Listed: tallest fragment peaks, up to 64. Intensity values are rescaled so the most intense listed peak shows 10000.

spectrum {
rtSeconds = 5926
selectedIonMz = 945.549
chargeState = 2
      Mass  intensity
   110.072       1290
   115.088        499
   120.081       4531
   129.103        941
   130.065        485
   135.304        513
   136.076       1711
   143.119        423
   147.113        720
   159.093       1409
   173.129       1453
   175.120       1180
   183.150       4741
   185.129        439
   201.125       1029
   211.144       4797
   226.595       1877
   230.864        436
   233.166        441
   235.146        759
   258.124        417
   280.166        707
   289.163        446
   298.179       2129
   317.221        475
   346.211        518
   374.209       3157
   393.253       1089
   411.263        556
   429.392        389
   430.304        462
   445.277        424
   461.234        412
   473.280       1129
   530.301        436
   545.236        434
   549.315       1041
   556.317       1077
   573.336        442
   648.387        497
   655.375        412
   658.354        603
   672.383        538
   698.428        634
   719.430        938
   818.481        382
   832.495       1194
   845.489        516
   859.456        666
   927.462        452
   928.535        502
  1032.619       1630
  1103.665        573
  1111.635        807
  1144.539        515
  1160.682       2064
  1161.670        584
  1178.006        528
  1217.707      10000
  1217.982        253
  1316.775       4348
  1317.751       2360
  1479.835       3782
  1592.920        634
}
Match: SLPIYVGGASLLAVLFNR
Certainty: secure
Mods: none | Theoretical neutral mass: 1889.0775 Da | Intensity explained: 71% | Cleavages seen: 13 of 17 | Precursor neutral mass: 1889.083 Da
Explained peaks: 1217.707 = y12, 211.144 = internal-LP, 183.150 = internal-LP-CO, 120.081 = Imm-F, 1316.775 = y13, 1479.835 = y14, 374.209 = internal-PIY, 298.179 = b3, 1160.682 = y11, 136.076 = Imm-Y, 1032.619 = y9, 173.129 = a2, 175.120 = y1, 473.280 = internal-PIYV, 393.253 = b4-H2O, 556.317 = b5-H2O, 549.315 = y4, 201.125 = b2, 719.430 = y6, 280.166 = b3-H2O, 1592.920 = y15, 1103.665 = y10, 411.263 = b4, 845.489 = y16^2+, 648.387 = y5, 289.163 = y2, 185.129 = internal-LA, 530.301 = internal-PIYVG, 655.375 = b6-H2O

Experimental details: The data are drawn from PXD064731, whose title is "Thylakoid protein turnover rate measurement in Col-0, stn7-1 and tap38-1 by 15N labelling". The specimen is from Arabidopsis thaliana. Recorded for this sample: strain: Col-0; genotype: wild type; treatment: 15N metabolic labelling. Proteins were subjected to digestion with trypsin. MS2 spectra: HCD, acquired on Orbitrap Exploris 240.